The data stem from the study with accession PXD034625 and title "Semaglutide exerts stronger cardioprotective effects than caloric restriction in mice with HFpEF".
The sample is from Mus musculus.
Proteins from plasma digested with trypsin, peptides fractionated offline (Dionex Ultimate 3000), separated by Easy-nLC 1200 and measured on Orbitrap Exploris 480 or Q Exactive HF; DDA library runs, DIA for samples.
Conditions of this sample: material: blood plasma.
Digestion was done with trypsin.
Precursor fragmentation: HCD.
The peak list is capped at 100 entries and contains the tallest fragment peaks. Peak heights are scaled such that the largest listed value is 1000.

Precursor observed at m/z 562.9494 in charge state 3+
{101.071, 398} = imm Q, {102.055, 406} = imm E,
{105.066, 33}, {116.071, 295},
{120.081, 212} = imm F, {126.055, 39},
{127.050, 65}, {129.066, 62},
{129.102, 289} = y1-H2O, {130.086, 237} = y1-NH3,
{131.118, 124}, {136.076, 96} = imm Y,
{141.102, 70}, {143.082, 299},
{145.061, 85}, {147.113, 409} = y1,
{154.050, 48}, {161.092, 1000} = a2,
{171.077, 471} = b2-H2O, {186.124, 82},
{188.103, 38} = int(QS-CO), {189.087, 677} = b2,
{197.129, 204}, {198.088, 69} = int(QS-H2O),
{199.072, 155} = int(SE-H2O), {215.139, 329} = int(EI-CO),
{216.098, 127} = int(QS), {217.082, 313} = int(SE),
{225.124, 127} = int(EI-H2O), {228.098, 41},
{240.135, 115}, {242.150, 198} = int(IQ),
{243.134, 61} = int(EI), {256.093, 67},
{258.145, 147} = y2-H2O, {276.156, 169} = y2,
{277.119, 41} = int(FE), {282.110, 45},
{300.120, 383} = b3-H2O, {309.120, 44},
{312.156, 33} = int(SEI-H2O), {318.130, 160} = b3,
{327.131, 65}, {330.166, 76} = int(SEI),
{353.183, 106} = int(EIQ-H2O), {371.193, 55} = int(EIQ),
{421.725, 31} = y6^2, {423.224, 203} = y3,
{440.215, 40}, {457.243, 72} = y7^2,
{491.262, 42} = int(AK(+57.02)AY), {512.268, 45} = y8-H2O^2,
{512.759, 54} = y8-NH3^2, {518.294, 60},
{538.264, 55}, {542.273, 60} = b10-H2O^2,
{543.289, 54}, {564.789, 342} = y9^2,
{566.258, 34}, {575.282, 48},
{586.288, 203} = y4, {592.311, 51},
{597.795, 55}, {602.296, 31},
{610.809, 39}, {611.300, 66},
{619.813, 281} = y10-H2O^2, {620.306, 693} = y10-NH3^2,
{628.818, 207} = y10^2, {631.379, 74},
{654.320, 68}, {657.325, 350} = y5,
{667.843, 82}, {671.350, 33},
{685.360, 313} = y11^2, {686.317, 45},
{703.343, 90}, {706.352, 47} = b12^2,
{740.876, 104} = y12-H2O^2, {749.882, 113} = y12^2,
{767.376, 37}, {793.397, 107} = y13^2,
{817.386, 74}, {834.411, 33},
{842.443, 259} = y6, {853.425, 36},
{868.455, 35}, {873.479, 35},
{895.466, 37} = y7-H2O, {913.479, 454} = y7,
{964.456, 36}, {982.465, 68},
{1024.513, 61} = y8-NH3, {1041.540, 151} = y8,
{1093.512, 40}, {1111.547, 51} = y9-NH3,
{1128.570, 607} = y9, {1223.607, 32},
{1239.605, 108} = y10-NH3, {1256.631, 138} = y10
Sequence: TSEIQSQAK(+57.02)AYFEK [fairly high]
Elemental formula: C74H115N19O26
Monoisotopic mass: 1685.8261 Da
Explained intensity: 79%
Backbone bonds with an ion: 13 of 13
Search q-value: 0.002
Protein: Apolipoprotein A-II (Apoa2, P09813)
Organism: Mus musculus
Measured neutral mass: 1685.826 Da
Residues whose order the peaks leave open: none